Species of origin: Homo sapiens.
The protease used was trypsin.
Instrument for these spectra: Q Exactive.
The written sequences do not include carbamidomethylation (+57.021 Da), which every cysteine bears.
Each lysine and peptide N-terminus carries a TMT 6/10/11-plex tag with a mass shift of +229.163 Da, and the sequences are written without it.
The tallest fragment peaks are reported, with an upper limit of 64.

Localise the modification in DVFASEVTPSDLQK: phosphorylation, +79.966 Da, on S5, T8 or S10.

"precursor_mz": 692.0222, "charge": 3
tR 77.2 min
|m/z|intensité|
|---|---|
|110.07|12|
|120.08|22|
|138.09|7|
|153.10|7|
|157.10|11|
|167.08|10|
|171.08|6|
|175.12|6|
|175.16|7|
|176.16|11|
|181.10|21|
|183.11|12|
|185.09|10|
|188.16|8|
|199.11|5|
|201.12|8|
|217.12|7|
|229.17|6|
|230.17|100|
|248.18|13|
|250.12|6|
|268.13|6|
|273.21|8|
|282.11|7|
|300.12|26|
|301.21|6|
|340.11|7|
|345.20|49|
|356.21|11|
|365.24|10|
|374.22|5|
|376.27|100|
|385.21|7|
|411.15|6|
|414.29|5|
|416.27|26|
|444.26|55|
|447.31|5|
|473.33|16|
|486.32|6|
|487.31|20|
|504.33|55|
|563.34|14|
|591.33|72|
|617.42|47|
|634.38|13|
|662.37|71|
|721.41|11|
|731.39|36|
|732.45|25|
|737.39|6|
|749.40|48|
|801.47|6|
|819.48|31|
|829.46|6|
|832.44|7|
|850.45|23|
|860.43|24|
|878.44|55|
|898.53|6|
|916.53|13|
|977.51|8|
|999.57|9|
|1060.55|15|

The ions y_5 at 819.48 and y_6 at 916.53 fit T8 and not S10. What is seen for b_5 at 749.40, b_6 at 878.44 and b_7 at 977.51 fits T8 and does not fit S5. The site turns out to be T8: DVFASEVT[+79.9663]PSDLQK.

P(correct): 99%
Identified fragments: imm F at 120.08 | internal-PS-CO at 157.10 | internal-PS-H2O at 167.08 | internal-PS at 185.09 | tag ion at 230.17 | internal-PSD-H2O at 282.11 | internal-PSD at 300.12 | b_1 at 345.20 | y_1 at 376.27 | a_2 at 416.27 | b_2 at 444.26 | y_2-H2O at 486.32 | y_2-NH3 at 487.31 | y_2 at 504.33 | a_3 at 563.34 | b_3 at 591.33 | y_3 at 617.42 | a_4 at 634.38 | b_4 at 662.37 | a_5 at 721.41 | b_5-H2O at 731.39 | y_4 at 732.45 | b_5 at 749.40 | y_5-H2O at 801.47 | y_5 at 819.48 | a_6 at 850.45 | b_6-H2O at 860.43 | b_6 at 878.44 | y_6 at 916.53 | b_7 at 977.51 | y_7-H3PO4 at 999.57 | b_8-H3PO4 at 1060.55